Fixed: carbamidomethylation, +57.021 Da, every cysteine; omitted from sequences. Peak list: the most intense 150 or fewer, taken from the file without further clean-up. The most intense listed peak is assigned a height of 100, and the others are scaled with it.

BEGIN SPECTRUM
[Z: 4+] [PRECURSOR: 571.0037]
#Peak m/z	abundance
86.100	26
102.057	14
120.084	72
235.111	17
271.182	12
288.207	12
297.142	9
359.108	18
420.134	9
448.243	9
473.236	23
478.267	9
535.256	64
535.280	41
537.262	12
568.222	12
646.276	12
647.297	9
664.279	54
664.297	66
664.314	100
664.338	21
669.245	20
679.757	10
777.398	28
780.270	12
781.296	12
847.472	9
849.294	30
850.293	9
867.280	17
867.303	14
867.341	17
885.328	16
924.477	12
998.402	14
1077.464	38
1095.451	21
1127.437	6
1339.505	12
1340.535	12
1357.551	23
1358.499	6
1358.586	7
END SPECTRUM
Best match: ETEDGHESPLFDFIESCLR (0.90)
Elemental formula: C98H145N25O36S
Explained intensity: 52%
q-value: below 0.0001
Organism: Homo sapiens
Neutral mass: 2279.986 Da
Residues whose order the peaks leave open: E1-H6, E7-S8, P9-L10, F11-D12, L18-R19
What each peak is:
m/z 288.21: y2
m/z 448.24: y3
m/z 535.26: y4
m/z 664.31: y5
m/z 777.40: y6
m/z 924.48: y7
m/z 669.25: b6
m/z 885.33: b8
m/z 1095.45: b10
m/z 1357.55: b12
m/z 271.18: y2-NH3
m/z 647.30: y5-NH3
m/z 780.27: b7-H2O
m/z 867.30: b8-H2O
m/z 1077.46: b10-H2O
m/z 102.06: a1
m/z 86.10: imm L/I
m/z 120.08: imm F

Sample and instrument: Taxon: Homo sapiens. Tryptic digest of 4 µg cell lysate injected directly onto a 2 m, 100 µm i.d. monolithic silica C18 capillary column; 8 h gradient at 500 nL/min; TripleTOF 5600. The sample: strain: 201B7 induced pluripotent stem cell line (passage 32); material: cell lysate tryptic digest. Proteins were proteolysed with trypsin. The instrument in this experiment was TripleTOF 5600.